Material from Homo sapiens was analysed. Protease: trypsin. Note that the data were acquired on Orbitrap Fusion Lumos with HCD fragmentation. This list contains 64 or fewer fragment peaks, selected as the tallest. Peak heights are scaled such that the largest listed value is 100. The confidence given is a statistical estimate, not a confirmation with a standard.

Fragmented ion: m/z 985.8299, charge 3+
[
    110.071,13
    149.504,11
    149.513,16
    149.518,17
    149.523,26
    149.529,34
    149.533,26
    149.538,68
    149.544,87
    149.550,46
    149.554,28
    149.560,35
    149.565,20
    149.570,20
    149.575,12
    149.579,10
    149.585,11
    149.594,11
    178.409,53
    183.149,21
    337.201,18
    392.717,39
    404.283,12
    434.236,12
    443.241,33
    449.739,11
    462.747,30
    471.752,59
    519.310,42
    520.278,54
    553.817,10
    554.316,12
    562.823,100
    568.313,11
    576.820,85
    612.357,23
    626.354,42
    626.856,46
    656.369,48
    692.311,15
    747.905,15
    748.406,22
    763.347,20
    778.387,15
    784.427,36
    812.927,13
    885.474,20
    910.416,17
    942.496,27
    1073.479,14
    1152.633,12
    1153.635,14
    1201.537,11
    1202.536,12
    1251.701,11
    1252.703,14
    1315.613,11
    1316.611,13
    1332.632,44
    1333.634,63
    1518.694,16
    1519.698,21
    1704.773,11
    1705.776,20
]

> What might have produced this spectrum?
[TMTpro]-VDHQTGPIVWGEPGTNGQHAFYQL - secure

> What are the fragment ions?
imm H 110.071
b4^2+ 392.717
b1 404.283
b5-H2O^2+ 434.236
b5^2+ 443.241
b6-H2O^2+ 462.747
b6^2+ 471.752
b2 519.310
b7^2+ 520.278
b8^2+ 576.820
b9^2+ 626.354
b9^2+ isotope 626.856
b3 656.369
b11^2+ 747.905
b11^2+ isotope 748.406
y6 778.387
b4 784.427
b5 885.474
b6 942.496
b8 1152.633
b8 isotope 1153.635
b9 1251.701
b9 isotope 1252.703
y12-NH3 1315.613
y12-NH3 isotope 1316.611
y12 1332.632
y12 isotope 1333.634
y14 1518.694
y14 isotope 1519.698
y15 1704.773
y15 isotope 1705.776

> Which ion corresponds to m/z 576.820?
The ion b8^2+ gives the peak at m/z 576.820; it corresponds to the first 8 residues (VDHQTGPI), charge 2+.